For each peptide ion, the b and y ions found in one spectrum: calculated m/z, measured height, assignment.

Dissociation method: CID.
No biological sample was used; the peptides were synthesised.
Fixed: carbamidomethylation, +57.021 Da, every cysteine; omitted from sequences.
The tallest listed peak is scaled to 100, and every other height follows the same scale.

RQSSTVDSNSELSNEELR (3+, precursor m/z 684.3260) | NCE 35
285.1670 1% b2
288.2030 14% y2
330.6692 2% y5++
372.1990 1% b3
374.1852 1% y6++
387.6907 3% b7++
417.2456 18% y3
430.7273 15% y7++
459.2310 2% b4
488.2281 5% b9++
495.2485 4% y8++
531.7441 38% b10++
538.7646 9% y9++
546.2882 19% y4
560.2787 5% b5
595.7860 4% y10++
596.2654 37% b11++
639.3021 11% y11++
652.8075 88% b12++
659.3471 15% b6
660.3311 43% y5
696.8155 13% y12++
747.3632 100% y6
753.3450 15% b14++
774.3741 12% b7
817.8663 24% b15++
860.4472 62% y7
861.4061 30% b8
882.3876 26% b16++
883.9056 6% y16++
938.9296 39% b17++
975.4490 15% b9
989.4898 17% y8
1062.4811 4% b10
1076.5219 8% y9
1190.5648 1% y10
1191.5237 8% b11

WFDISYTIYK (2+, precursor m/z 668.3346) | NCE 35
310.1761 9% y2
334.1550 22% b2
423.2602 6% y3
449.1819 16% b3
524.3079 15% y4
562.2660 10% b4
649.2980 5% b5
687.3712 18% y5
774.4033 51% y6
812.3614 2% b6
887.4873 20% y7
1002.5142 100% y8
1026.4932 2% b8
1149.5826 9% y9
1189.5564 1% b9

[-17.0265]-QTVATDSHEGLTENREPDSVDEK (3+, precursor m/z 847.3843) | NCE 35
276.1554 7% y2
312.1554 3% b3
383.1925 3% b4
391.1823 4% y3
484.2402 3% b5
537.7567 1% y9++
577.2828 18% y5
594.7782 12% y10++
612.2806 2% b12++
659.2995 2% y11++
676.8019 2% b13++
686.2991 4% b7
692.3098 2% y6
709.8234 6% y12++
733.8234 2% b14++
766.3654 2% y13++
789.3625 7% y7
794.8761 21% y14++
811.8739 3% b15++
823.3581 4% b8
859.3974 7% y15++
876.3952 11% b16++
918.4051 2% y8
924.9216 2% b17++
927.9269 13% y16++
952.4007 10% b9
971.4429 30% y17++
982.4351 35% b18++
1009.4221 2% b10
1025.9510 1% b19++
1028.9563 31% y18++
1075.4852 3% b20++
1079.4802 26% y19++
1114.9988 12% y20++
1122.5062 6% b11
1132.9988 100% b21++
1188.5491 5% y10
1197.5200 18% b22++
1352.5964 4% b13

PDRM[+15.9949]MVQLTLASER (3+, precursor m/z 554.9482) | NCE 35
175.1190 5% y1
213.0870 1% b2
258.6154 1% b4++
288.1610 3% y5++
304.1616 5% y2
324.1356 5% b5++
338.6848 5% y6++
369.1881 5% b3
373.6698 22% b6++
391.1936 34% y3
395.2269 3% y7++
437.6991 66% b7++
459.2562 5% y8++
462.2307 100% y4
494.2411 53% b8++
508.7904 3% y9++
516.2235 6% b4
544.7650 97% b9++
574.3106 3% y10++
575.3148 70% y5
601.3070 23% b10++
636.8256 14% b11++
647.2640 8% b5
676.3624 70% y6
680.3416 11% b12++
725.8789 4% y12++
744.8629 3% b13++
746.3324 15% b6
783.3923 5% y13++
789.4465 35% y7
874.3910 41% b7
917.5051 16% y8
987.4750 5% b8
1088.5227 1% b9

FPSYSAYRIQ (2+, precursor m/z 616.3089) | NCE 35
245.1284 10% b2
260.1605 5% y2
332.1605 10% b3
416.2616 21% y3
450.7323 10% y7++
486.7323 15% b8++
494.2484 5% y8++
495.2238 10% b4
542.7747 92% y9++
543.2744 59% b9++
579.3250 49% y4
582.2559 15% b5
650.3621 44% y5
653.2930 8% b6
737.3940 100% y6
816.3563 18% b7
900.4574 36% y7
972.4574 10% b8
987.4894 74% y8
1084.5422 5% y9
1085.5415 18% b9

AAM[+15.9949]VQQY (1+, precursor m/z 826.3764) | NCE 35
290.1169 13% b3
310.1397 3% y2
389.1853 18% b4
438.1983 13% y3
517.2439 46% b5
537.2667 8% y4
645.3025 100% b6
684.3021 11% y5